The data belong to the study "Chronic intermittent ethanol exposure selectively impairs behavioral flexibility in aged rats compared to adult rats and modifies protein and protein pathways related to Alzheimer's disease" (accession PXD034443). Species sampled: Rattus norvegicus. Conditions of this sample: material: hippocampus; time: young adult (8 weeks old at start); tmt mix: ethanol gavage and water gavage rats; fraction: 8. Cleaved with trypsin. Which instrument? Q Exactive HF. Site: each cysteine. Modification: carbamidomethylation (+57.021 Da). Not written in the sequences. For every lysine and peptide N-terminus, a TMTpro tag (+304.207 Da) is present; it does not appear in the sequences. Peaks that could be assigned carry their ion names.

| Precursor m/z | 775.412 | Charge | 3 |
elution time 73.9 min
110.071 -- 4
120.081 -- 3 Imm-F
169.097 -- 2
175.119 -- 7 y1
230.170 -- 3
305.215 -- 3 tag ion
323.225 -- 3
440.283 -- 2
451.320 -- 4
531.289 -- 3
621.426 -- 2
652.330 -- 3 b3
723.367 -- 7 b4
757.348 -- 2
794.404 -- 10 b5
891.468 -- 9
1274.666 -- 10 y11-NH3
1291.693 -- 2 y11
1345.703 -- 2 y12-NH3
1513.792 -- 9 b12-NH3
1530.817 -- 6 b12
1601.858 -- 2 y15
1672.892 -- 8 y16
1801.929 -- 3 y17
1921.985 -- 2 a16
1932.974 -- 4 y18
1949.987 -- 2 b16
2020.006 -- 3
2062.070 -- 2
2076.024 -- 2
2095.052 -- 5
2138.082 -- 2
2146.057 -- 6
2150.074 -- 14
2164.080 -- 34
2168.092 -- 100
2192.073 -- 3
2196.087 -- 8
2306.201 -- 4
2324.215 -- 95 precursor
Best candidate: SMEAAPAAPFRPSQGFLSR, probability 99%
PTMs: only the fixed ones; Theoretical neutral mass: 2323.2068 Da; Bond coverage: 9 of 18; Peptide ends: one end was not made by the enzyme; Order not shown by the fragments: P6-A8, P9-P12, S13-F16, L17-S18